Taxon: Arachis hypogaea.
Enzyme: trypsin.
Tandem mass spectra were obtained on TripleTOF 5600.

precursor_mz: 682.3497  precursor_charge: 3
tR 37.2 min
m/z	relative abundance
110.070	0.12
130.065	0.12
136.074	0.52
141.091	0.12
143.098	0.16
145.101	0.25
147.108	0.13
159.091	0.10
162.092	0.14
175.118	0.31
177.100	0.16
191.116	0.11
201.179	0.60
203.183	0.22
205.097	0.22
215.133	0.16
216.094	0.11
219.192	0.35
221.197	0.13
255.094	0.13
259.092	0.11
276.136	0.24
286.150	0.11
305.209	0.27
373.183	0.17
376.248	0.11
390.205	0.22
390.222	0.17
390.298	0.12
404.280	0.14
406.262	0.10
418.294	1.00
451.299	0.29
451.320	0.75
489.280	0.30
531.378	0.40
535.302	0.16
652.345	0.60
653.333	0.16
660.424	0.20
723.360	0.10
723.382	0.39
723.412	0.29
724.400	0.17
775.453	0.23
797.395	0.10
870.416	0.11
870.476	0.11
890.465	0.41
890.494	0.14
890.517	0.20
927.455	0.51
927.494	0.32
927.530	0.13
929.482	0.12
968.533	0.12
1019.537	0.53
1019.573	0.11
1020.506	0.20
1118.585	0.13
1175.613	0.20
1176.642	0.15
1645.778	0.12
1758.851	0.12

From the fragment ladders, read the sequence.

The 3+ precursor at m/z 682.3497 corresponds to a neutral mass of 2044.027 Da.

y series (read from the C-terminus; start 19.018, water plus a proton):
y1 175.118: +156.100 = R
y3 390.205: +215.087 = possibly N + T, or Q + S
y4 489.280: +99.075 = V
y5 652.345: +163.065 = Y
y6 723.382: +71.037 = A
y8 927.455: +204.073 = possibly F + G, or G + M(+15.99)
From the last y ion to the whole peptide (MH+): 1117.58 = a gap that this step does not resolve

b series, read from the N-terminus, starting from a proton (1.007):
b1 418.294: +417.287 = L/I with the terminal +304.21
b2 531.378: +113.084 = L/I
b3 660.424: +129.046 = E
b4 775.453: +115.029 = D
b5 890.465: +115.012 = D
b7 1118.585: +228.120 = possibly D + L/I, or E + V
b8 1175.613: +57.028 = G

Across the two ladders, b 1175.613 to the complement of y 723.382: 147.05 = F

Combined: (itraq8)-LLEDD[228.120 Da]GFAYV[215.087 Da]R. These steps give only the mass of each gap. Mass does not tell L from I, so L stands for either.

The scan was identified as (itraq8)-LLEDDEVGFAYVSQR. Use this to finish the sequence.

The gap of 228.120 is EV, calculated 228.111.
The gap of 215.087 is SQ, calculated 215.091.
Total: 2044.042 Da calculated, 2044.027 Da from the precursor.

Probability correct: 0.99
Peak identities: b1 418.294 | y5 652.345 | b6 1019.537 | imm(Y) 136.074 | y8 927.455 | b5 890.465 | b2 531.378 | y6 723.382 | y1 175.118 | y4 489.280 | int. GFA 276.136 | b4 775.453 | int. GF 205.097 | y3 390.205 | b3 660.424 | b8 1175.613 | y3-NH3 373.183 | b7 1118.585 | a1 390.298 | y2-NH3 286.150